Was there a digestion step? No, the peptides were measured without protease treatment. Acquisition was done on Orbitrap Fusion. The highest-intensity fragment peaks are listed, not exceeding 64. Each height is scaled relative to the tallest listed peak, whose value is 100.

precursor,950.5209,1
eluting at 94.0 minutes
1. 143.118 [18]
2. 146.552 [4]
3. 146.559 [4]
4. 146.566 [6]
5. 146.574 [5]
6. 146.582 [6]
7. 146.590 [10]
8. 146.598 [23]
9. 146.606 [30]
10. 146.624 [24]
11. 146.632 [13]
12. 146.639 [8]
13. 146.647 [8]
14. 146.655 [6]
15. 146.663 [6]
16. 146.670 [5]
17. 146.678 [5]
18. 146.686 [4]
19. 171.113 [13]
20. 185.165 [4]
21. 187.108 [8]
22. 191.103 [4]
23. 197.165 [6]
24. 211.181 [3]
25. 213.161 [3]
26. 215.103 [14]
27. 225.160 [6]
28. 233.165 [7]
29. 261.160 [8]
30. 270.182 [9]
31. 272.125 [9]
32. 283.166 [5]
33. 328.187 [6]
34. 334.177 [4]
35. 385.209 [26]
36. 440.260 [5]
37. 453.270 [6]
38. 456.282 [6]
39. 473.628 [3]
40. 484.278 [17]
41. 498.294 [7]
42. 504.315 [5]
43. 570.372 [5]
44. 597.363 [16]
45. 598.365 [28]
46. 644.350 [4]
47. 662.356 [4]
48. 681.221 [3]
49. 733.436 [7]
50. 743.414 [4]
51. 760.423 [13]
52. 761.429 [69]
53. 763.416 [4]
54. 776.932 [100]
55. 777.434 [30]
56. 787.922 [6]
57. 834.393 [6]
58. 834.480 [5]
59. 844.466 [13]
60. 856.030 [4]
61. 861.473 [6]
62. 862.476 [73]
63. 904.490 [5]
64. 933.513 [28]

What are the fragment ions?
[(191.103, "y2"), (171.113, "b2"), (270.182, "b3"), (385.209, "b4"), (484.278, "b5"), (597.363, "b6"), (760.423, "b7"), (861.473, "b8"), (143.118, "a2"), (456.282, "a5")]

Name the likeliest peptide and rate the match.
1. GLVDVLYTA, near certain, 99%